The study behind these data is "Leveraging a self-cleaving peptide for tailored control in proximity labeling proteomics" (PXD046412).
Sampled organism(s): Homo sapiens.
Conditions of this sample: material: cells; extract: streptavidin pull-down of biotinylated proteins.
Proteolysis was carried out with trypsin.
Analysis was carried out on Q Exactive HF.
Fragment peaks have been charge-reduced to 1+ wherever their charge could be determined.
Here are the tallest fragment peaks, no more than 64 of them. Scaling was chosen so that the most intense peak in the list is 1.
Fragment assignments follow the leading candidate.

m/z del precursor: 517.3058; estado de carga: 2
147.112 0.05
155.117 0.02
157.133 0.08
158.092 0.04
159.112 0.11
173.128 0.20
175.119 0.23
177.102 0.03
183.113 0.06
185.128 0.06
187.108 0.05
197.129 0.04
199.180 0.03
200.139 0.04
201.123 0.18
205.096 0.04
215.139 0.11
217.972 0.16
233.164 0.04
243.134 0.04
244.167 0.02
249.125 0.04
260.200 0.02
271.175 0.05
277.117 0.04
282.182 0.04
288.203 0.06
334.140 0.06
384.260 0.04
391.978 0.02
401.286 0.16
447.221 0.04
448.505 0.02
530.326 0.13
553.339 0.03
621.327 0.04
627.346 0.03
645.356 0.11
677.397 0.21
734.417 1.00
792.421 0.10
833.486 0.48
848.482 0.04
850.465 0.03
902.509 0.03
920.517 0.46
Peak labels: 734.417 is y6, 833.486 is y7, 920.517 is y8, 175.119 is y1, 677.397 is y5, 173.128 is a2, 201.123 is b2, 401.286 is y3, 530.326 is y4, 215.139 is internal EL-CO, 159.112 is internal SV-CO, 288.203 is y2, 334.140 is internal GFE, 183.113 is b2-H2O, 271.175 is y2-NH3, 187.108 is internal SV, 158.092 is y1-NH3, 277.117 is internal FE, 243.134 is internal EL, 249.125 is internal FE-CO, 447.221 is internal GFEL, 384.260 is y3-NH3, 282.182 is b3-H2O, 205.096 is internal GF, 177.102 is internal GF-CO, 902.509 is y8-H2O
Best hit: LSVGFELLR (very strong, 99%)
Mods: none | Chemical formula: C48H80N12O13 | Intensity explained: 80% | Backbone bonds with an ion: 8 of 8 | Order not fixed by the main ion series: none